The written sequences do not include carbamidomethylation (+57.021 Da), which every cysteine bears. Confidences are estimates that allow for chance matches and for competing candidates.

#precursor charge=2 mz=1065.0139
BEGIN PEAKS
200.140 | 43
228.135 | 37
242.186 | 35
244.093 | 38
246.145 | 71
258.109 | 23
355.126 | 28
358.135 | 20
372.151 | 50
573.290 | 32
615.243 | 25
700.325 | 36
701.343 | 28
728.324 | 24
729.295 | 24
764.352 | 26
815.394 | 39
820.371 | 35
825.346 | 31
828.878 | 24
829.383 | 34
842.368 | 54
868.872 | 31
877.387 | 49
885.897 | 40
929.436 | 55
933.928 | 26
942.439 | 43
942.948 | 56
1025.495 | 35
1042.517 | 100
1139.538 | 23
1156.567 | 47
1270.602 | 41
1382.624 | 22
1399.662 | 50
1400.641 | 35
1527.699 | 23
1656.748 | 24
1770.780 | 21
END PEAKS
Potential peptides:
#1 LKSEDQNNINNEQENILN (prob. 99%)
PTMs: none
Calculated monoisotopic mass: 2128.0033 Da
Mass error: +4.7 ppm
Share of listed intensity explained: 80%
Bond coverage: 13 of 17
Neutral mass: 2128.013 Da
Peptide ends: one end was not made by the enzyme
Ions assigned:
- 1042.517: b(9)
- 246.145: y(2)
- 942.948: b(16)²⁺ 13C
- 929.436: b(8)
- 1399.662: b(12)
- 372.151: internal-NEQ
- 877.387: b(15)-NH3²⁺
- 1156.567: b(10)
- 942.439: b(16)²⁺
- 1270.602: b(11)
- 885.897: b(15)²⁺
- 815.394: b(7)
- 244.093: internal-DQ
- 228.135: y(2)-H2O
- 700.325: b(12)²⁺
- 242.186: b(2)
- 820.371: b(14)-NH3²⁺
- 1025.495: b(9)-NH3
- 829.383: b(14)²⁺ 13C
- 573.290: b(5)
- 701.343: b(6)
- 933.928: b(16)-NH3²⁺
- 764.352: b(13)²⁺
- 828.878: b(14)²⁺
- 1656.748: b(14)
- 1139.538: b(10)-NH3
- 1527.699: b(13)
- 258.109: internal-EQ
- 1382.624: b(12)-NH3
- 1770.780: b(15)
- 358.135: internal-DQN

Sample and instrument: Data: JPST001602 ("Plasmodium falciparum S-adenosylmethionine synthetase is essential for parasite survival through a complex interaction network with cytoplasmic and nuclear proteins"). Sample details: organism: Plasmodium falciparum; strain: NF54; extract: streptavidin pull-down of biotinylated proteins; method: nanoLC-MS/MS Orbitrap Exploris 480 DDA positive mode. Enzyme: trypsin. Tandem mass spectra were obtained by HCD.